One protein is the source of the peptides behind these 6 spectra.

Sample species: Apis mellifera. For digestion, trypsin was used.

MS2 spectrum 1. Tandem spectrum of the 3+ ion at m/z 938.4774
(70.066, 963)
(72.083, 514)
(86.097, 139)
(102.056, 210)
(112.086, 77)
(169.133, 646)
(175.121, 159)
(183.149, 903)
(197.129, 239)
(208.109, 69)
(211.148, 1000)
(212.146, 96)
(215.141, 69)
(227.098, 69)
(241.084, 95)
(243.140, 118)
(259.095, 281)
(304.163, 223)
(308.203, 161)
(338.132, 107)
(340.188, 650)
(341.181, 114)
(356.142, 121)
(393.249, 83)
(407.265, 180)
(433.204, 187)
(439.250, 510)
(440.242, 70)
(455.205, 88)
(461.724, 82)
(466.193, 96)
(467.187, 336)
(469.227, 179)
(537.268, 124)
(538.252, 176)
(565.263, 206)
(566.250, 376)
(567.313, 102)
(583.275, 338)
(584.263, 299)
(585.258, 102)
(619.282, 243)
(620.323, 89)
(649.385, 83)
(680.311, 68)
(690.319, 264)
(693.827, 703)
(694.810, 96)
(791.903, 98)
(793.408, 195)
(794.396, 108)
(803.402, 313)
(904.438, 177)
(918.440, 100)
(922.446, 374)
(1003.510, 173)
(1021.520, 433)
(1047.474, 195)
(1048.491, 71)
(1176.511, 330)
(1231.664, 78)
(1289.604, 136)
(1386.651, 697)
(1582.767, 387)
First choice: QPEEVPIEVPLPVPLEEDIAWEER - 99%
Annotation: 211.15: int PI, 70.07: P immonium, 183.15: int PI-CO, 693.83: y11++, 1386.65: y11, 340.19: int PIE, 169.13: int VP-CO, 72.08: V immonium, 439.25: int EVPI, 1021.52: b9, 1582.77: y13, 566.25: b5-NH3, 922.45: b8, 583.28: b5, 467.19: b4-NH3, 1176.51: y9, 803.40: y6, 584.26: int PLEED, 259.10: int EE, 690.32: y5, 619.28: y4, 197.13: int VP, 304.16: y2, 102.06: E immonium, 565.26: b5-H2O, 793.41: b7, 1047.47: y8, 433.20: y3, 407.27: int VPLP, 469.23: int PLEE, 904.44: b8-H2O, 1003.51: b9-H2O, 175.12: y1, 86.10: L/I immonium, 1289.60: y10, 356.14: int PEE, 338.13: b3-NH3, 585.26: int PLEED 13C, 918.44: y7, 791.90: y13++, 466.19: b4-H2O, 241.08: int EE-H2O, 649.39: int PIEVPL, 1231.66: b11, 112.09: R-NH3 immonium, 1048.49: y8 13C, 227.10: int PE, 208.11: b2-H2O, 680.31: b6

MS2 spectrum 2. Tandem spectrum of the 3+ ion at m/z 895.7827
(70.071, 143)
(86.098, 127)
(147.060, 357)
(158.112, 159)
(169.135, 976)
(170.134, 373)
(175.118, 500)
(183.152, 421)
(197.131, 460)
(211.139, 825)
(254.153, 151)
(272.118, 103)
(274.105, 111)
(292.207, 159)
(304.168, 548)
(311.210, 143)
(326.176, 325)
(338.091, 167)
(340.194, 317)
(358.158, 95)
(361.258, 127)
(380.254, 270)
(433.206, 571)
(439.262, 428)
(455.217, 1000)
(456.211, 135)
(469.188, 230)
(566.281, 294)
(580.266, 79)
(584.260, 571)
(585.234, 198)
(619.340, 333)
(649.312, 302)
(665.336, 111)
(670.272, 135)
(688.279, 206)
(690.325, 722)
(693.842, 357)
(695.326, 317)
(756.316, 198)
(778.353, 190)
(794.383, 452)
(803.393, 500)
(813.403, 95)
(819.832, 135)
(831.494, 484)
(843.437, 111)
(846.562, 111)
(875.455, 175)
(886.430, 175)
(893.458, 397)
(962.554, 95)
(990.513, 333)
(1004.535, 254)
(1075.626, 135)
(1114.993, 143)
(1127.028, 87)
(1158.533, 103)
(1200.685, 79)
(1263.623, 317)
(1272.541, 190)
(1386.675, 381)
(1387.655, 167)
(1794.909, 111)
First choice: PEEVPIEVPLPVPLEEDIAWEER - 90%
Annotation: 455.22: b4, 690.33: y5, 433.21: y3, 584.26: int PLEED, 304.17: y2, 175.12: y1, 803.39: y6, 794.38: b7, 439.26: int EVPI, 893.46: b8, 1386.68: y11, 693.84: y11++, 990.51: b9, 326.18: int EVP, 1272.54: y10-NH3, 875.46: b8-H2O, 1387.66: y11 13C, 86.10: L/I immonium, 665.34: b6, 1158.53: y9-H2O, 358.16: int EEV, 580.27: y9-NH3++, 1200.69: b11

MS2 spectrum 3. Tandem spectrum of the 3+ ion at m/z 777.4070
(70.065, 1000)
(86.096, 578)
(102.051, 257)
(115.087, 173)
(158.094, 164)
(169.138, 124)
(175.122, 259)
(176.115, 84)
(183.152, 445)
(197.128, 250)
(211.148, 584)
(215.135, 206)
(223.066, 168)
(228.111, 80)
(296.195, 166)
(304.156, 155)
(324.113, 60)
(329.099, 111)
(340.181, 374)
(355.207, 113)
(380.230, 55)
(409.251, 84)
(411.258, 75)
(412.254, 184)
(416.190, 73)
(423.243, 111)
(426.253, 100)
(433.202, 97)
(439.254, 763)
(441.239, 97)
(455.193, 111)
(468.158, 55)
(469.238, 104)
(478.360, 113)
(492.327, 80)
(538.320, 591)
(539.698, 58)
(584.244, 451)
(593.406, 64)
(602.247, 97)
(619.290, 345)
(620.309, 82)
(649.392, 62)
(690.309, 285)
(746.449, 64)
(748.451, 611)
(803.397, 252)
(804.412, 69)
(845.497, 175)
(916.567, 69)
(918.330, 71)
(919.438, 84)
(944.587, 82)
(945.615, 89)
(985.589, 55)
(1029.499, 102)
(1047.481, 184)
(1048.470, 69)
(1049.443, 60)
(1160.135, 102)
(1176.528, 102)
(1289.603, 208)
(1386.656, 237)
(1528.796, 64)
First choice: VPIEVPLPVPLEEDIAWEER - 90%
Annotation: 70.07: P immonium, 439.25: b4, 748.45: b7, 538.32: b5, 211.15: int PI, 86.10: L/I immonium, 183.15: int PI-CO, 340.18: int PIE, 619.29: y4, 690.31: y5, 175.12: y1, 803.40: y6, 197.13: b2, 1386.66: y11, 1289.60: y10, 1047.48: y8, 845.50: b8, 158.09: y1-NH3, 304.16: y2, 169.14: a2, 1029.50: y8-H2O, 1176.53: y9, 433.20: y3, 602.25: y4-NH3, 944.59: b9, 411.26: a4, 416.19: y3-NH3, 804.41: y6 13C, 1048.47: y8 13C, 649.39: int PIEVPL

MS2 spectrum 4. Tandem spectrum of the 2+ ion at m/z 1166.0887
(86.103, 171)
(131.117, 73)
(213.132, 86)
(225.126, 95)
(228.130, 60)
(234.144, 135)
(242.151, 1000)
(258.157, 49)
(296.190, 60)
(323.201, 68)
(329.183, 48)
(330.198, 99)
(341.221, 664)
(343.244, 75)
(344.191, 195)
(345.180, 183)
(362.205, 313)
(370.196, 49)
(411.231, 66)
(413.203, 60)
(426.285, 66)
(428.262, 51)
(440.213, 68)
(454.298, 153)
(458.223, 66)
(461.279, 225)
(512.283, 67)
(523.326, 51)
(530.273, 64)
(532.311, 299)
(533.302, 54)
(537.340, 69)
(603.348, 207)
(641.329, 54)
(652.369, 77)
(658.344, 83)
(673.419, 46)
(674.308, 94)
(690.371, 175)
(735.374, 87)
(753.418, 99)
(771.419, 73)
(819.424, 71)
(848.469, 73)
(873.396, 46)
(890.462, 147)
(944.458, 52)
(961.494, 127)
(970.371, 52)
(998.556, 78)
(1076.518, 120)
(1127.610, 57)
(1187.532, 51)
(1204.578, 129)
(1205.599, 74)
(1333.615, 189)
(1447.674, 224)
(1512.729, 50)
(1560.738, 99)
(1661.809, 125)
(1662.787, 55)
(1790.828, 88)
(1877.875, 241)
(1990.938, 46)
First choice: IQVISETLNEQDAAESAAVQSK - 99%
Annotation: 242.15: b2, 341.22: b3, 362.21: y3, 532.31: y5, 1877.88: y18, 461.28: y4, 1447.67: y14, 603.35: y6, 344.19: y3-H2O, 1333.62: y13, 345.18: y3-NH3, 690.37: y7, 454.30: b4, 890.46: y9, 234.14: y2, 1204.58: y12, 961.49: y10, 1661.81: y16, 1076.52: y11, 1560.74: y15, 753.42: b7-H2O, 225.13: b2-NH3, 1790.83: y17, 998.56: b9, 652.37: b6-H2O, 1205.60: y12 13C, 771.42: b7, 819.42: y8, 323.20: b3-H2O, 458.22: int ETLN, 228.13: int QV, 1127.61: b10, 1662.79: y16 13C, 944.46: y10-NH3, 523.33: b5-H2O, 1187.53: y12-NH3, 1512.73: b14, 329.18: int TLN, 1990.94: y19

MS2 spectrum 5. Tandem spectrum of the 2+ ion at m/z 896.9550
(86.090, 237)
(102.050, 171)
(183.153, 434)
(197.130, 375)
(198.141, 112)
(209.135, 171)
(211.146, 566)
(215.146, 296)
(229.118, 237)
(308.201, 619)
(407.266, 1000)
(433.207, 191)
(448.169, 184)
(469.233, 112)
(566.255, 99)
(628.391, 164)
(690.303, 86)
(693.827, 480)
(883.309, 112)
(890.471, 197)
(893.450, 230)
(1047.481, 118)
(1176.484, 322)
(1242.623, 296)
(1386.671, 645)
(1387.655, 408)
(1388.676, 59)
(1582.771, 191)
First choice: PLPVPLEEDIAWEER - 99%
Annotation: 407.27: b4, 1386.67: y11, 308.20: b3, 211.15: b2, 693.83: y11++, 183.15: a2, 1387.66: y11 13C, 197.13: int PV, 1176.48: y9, 229.12: int DI, 433.21: y3, 1582.77: y13, 1047.48: y8, 469.23: int PLEE, 690.30: y5, 1388.68: y11 13C2

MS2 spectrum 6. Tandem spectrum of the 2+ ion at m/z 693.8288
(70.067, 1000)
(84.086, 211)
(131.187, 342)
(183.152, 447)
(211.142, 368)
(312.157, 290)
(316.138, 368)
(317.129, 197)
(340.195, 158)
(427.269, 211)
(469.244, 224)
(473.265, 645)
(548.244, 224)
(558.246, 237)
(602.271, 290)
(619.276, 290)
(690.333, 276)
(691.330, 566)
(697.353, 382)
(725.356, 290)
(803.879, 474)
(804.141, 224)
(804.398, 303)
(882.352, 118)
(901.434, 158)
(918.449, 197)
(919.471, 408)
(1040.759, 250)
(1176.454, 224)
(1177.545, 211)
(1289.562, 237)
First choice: PLEEDIAWEER - 99%
Annotation: 70.07: P immonium, 183.15: a2, 697.35: b6, 211.14: b2, 316.14: int WE, 602.27: y4-NH3, 619.28: y4, 690.33: y5, 1289.56: y10, 469.24: b4, 918.45: y7, 340.20: b3, 901.43: y7-NH3

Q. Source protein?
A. Protein app1-like (LOC113219250, A0A7M7MU02).

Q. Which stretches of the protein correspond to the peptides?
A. IQVISETLNEQDAAESAAVQSK (214-235), QPEEVPIEVPLPVPLEEDIAWEER (349-372), PEEVPIEVPLPVPLEEDIAWEER (350-372), VPIEVPLPVPLEEDIAWEER (353-372), PLPVPLEEDIAWEER (358-372), PLEEDIAWEER (362-372).

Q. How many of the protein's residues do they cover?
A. Coverage: 46 of 456 residues, 10%.